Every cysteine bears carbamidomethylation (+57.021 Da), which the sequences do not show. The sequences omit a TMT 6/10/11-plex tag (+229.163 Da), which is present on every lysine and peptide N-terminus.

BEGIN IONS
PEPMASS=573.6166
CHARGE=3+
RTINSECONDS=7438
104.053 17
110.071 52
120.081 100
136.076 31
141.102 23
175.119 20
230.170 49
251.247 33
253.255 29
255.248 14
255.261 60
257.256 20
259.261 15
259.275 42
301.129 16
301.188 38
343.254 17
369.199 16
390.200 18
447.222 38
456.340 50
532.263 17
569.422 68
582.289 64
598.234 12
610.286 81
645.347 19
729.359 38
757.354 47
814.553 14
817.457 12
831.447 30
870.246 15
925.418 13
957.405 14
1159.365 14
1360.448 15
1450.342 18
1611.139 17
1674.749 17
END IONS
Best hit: CGYFMSVLYHGR
Certainty: high
Mods: only the fixed ones | Formula: C75[13C]4H116N19[15N]O19S2 | Precursor error: +0.5 ppm | Explained intensity: 53% | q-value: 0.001 | Protein match: Uncharacterized protein (MGAL_10B077506, A0A8B6DJW0) | Protein positions: 39-50 | Organism: Mytilus galloprovincialis | Stretches of unproven order: S6-V7, H10-G11
Annotation:
ion	m/z
immonium M	104.053
immonium H	110.071
immonium F	120.081
immonium Y	136.076
y1	175.119
intact tag	230.170
int(YH)	301.129
y3	369.199
b1	390.200
b2	447.222
y4	532.263
a3	582.289
b3	610.286
y5	645.347
a4	729.359
b4	757.354
y7	831.447

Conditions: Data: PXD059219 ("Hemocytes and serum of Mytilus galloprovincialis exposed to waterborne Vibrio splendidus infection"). Sample source (organism): Mytilus galloprovincialis. The sample: run type: fraction series; material: hemocytes; tmt mix: 5 control and 5 Vibrio splendidus infected pools; fraction: high pH fraction 8. Proteins were proteolysed with trypsin. Mass spectrometer: LTQ Orbitrap Elite.